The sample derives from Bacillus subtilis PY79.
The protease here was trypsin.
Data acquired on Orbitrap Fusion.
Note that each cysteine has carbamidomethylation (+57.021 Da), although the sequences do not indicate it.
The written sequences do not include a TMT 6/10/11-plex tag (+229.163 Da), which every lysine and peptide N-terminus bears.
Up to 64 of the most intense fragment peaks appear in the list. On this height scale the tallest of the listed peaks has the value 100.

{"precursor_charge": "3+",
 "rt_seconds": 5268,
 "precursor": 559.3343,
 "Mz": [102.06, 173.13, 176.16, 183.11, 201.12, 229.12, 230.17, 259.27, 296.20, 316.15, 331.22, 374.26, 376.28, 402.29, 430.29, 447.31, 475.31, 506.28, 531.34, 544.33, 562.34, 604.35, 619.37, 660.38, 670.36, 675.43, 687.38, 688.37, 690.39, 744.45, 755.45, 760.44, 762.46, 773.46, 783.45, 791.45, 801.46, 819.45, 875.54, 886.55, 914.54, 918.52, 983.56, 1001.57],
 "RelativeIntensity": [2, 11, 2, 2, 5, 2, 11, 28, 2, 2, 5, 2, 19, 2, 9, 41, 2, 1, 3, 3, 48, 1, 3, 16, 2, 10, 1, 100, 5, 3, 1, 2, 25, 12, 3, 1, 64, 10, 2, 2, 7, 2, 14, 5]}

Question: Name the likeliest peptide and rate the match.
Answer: TVEELISLDAK
Posterior probability: 99%
Other contenders: none

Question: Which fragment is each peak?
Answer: 688.37 is b4+, 801.46 is b5+, 562.34 is y3+, 447.31 is y2+, 762.46 is y5+, 376.28 is y1+, 660.38 is a4+, 983.56 is b7-H2O+, 773.46 is a5+, 173.13 is int IS-CO, 230.17 is tag ion, 675.43 is y4+, 430.29 is b2+, 914.54 is b6+, 331.22 is b1+, 201.12 is int IS, 1001.57 is b7+, 531.34 is a3+, 783.45 is b5-H2O+, 744.45 is y5-H2O+, 544.33 is y3-H2O+, 316.15 is int SLD, 102.06 is E immonium, 183.11 is int IS-H2O, 875.54 is y6+, 402.29 is a2+, 670.36 is b4-H2O+, 229.12 is int VE, 886.55 is a6+

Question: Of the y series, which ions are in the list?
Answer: y1, y2, y3, y4, y5 and y6.

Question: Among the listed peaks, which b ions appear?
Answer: b1, b2, b4, b5, b6 and b7.